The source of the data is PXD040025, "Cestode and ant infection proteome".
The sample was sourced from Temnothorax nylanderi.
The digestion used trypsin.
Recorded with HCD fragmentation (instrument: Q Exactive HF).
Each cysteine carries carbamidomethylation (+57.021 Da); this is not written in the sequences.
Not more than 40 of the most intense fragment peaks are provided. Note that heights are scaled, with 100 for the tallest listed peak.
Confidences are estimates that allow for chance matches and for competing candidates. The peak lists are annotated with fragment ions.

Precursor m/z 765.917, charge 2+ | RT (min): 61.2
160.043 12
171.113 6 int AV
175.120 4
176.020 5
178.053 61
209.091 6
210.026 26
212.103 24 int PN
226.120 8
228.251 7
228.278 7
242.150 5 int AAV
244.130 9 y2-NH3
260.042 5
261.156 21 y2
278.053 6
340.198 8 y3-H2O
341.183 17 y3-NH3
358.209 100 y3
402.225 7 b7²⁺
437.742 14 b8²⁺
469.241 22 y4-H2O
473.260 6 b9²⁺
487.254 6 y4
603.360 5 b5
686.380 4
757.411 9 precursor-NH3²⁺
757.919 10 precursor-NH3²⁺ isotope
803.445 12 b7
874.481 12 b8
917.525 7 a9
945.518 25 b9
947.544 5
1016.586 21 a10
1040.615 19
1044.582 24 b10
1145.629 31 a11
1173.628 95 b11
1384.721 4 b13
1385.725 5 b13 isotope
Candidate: RVSFIAEAAVEPNK (firm)
Molecular formula: C68H111N19O21; Monoisotopic mass: 1529.8202 Da; Cleavages seen: 8 of 13; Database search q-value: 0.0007; Residues whose order the peaks leave open: R1-I5, A6-E7